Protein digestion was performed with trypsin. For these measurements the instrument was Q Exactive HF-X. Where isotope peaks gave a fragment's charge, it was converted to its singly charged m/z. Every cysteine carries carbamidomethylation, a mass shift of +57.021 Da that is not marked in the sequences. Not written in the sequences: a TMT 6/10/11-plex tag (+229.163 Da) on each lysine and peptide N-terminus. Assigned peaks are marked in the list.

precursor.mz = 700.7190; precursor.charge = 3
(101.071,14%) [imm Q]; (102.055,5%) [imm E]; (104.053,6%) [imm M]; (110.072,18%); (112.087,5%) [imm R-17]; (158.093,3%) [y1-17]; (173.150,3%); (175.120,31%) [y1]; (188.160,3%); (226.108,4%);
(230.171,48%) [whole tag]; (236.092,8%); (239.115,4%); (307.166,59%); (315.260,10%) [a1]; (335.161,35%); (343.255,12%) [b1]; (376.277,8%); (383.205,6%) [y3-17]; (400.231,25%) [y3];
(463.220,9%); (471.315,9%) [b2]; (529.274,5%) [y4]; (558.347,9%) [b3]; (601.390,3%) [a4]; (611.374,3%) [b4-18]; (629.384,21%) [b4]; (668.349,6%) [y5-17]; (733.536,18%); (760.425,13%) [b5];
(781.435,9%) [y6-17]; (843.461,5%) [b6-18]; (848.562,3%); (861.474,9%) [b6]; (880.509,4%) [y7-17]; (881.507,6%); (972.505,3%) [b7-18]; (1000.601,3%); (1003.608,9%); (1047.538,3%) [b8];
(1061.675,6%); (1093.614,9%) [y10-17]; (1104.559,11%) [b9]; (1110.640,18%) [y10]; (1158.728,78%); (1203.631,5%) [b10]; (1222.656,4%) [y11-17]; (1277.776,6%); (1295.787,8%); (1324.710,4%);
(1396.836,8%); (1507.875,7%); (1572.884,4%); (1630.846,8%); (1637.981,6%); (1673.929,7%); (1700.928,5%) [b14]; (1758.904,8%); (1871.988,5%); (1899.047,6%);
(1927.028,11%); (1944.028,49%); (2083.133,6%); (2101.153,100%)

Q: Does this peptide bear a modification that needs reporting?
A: No reportable modification.

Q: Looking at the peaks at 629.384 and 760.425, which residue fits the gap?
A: It works out to 131.041, which fits methionine (M) (residue mass 131.040).

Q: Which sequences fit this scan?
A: LQSAMTEGGVVLREPQR
Confidence: firm

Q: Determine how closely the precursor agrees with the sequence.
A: With a calculated m/z of 700.7193, the error comes to -0.4 ppm.

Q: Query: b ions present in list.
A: b1, b2, b3, b4, b5, b6, b8, b9, b10 and b14.

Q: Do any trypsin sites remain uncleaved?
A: Total missed: 1 (after R13).